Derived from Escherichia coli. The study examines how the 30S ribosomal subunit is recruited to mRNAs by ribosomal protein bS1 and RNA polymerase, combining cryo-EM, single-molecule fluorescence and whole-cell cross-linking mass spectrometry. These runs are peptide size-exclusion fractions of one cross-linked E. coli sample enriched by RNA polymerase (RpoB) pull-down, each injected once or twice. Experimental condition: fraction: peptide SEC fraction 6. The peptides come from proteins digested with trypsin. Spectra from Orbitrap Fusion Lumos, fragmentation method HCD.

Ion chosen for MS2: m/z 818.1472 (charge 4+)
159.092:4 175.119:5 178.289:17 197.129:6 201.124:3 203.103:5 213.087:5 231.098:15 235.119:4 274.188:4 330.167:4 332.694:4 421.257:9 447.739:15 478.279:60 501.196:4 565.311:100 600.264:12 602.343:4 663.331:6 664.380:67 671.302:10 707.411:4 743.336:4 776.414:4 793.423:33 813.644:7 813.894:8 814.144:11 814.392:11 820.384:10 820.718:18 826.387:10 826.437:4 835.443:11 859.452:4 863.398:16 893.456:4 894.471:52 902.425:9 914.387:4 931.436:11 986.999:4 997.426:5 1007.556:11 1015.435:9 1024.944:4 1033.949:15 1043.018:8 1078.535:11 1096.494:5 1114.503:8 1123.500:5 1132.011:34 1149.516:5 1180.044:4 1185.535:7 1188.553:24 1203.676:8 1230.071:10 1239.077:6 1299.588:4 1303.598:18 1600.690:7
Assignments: no assignments
Leading candidate: no confident match
Observed mass: 3268.560 Da